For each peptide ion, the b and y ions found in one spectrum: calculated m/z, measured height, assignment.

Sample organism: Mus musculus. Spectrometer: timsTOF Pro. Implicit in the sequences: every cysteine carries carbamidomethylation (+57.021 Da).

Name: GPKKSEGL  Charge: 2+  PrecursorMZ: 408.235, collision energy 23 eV
318.17[500] y3+
405.20[540] y4+
411.27[434] b4+
498.30[418] b5+
533.29[868] y5+
627.35[770] b6+
661.39[999] y6+
684.37[549] b7+
758.44[475] y7+

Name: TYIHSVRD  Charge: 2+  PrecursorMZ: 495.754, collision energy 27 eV
378.20[294] b3+
389.21[162] y3+
476.25[999] y4+
515.26[180] b4+
602.29[189] b5+
613.31[987] y5+
726.39[501] y6+
889.45[72] y7+

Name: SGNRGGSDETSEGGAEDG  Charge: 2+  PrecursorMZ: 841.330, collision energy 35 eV
320.11[621] y3+
472.23[500] b5+
505.19[755] y6+
721.26[999] y8+
860.35[244] b9+
951.35[599] y10+
961.40[821] b10+
1048.43[244] b11+

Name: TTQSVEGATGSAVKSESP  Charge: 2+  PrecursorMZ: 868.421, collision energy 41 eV
331.16[636] b3+
418.19[534] b4+
419.18[386] y4+
517.26[579] b5+
547.27[500] y5+
646.30[829] b6+
646.34[397] y6+
703.33[647] b7+
717.38[545] y7+
774.36[999] b8+
804.41[647] y8+
861.43[749] y9+
875.41[624] b9+
932.43[613] b10+
962.48[511] y10+
1019.46[102] b11+
1033.52[261] y11+
1090.50[522] b12+
1090.54[919] y12+

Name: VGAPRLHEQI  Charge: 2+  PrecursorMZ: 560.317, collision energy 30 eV
389.20[416] y3+
481.29[530] b5+
594.37[592] b6+
731.43[999] b7+
860.47[230] b8+
892.50[451] y7+
963.54[362] y8+
1020.56[203] y9+

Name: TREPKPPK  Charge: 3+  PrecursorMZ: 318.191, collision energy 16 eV
341.22[999] y3+
355.20[999] b6++
387.20[500] b3+
403.73[94] b7++
469.31[270] y4+
484.25[489] b4+
612.35[656] b5+

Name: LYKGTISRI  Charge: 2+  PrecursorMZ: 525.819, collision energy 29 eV
375.24[202] y3+
462.27[286] b4+
488.32[623] y4+
589.37[213] y5+
676.40[999] b6+
763.43[168] b7+
919.54[56] b8+
937.55[129] y8+

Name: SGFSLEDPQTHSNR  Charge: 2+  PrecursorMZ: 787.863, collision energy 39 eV
376.19[402] y3+
379.16[767] b4+
513.25[500] y4+
614.30[244] y5+
621.29[426] b6+
736.31[524] b7+
742.36[475] y6+
839.41[999] y7+
954.44[122] y8+
1083.48[779] y9+

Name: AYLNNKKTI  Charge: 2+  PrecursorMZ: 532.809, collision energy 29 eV
348.19[290] b3+
361.24[266] y3+
462.23[164] b4+
489.34[309] y4+
576.28[145] b5+
603.38[379] y5+
704.37[155] b6+
717.43[901] y6+
830.51[999] y7+
832.47[138] b7+
933.52[192] b8+
993.57[111] y8+

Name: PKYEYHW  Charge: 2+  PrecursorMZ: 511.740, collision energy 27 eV
342.16[768] y2+
505.22[115] y3+
518.26[500] b4+
634.26[999] y4+
681.32[115] b5+
797.33[999] y5+
818.38[704] b6+
925.42[589] y6+

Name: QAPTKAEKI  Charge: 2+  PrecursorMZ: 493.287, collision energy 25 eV
297.16[95] b3+
389.24[98] y3+
460.28[124] y4+
588.37[150] y5+
597.34[68] b6+
689.42[188] y6+
726.38[231] b7+
786.47[999] y7+
854.47[48] b8+
857.51[145] y8+

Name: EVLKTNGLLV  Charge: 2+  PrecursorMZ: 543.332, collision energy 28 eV
571.34[359] b5+
616.37[485] y6+
685.39[679] b6+
742.41[999] b7+
744.46[572] y7+
855.49[795] b8+
857.55[437] y8+
956.61[281] y9+
968.58[669] b9+

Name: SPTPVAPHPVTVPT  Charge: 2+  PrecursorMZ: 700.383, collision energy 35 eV
383.19[294] b4+
417.23[681] y4+
482.26[564] b5+
516.30[564] y5+
553.30[635] b6+
613.36[976] y6+
650.35[423] b7+
750.41[118] y7+
787.41[552] b8+
847.47[494] y8+
884.46[905] b9+
918.50[646] y9+
983.53[999] b10+
1017.57[658] y10+
1084.58[458] b11+

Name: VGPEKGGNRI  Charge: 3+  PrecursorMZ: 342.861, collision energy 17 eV
370.19[129] b8++
387.22[224] y7++
402.25[41] y3+
435.74[476] y8++
459.27[143] y4+
464.25[999] y9++
516.29[222] y5+
644.38[116] y6+
773.43[102] y7+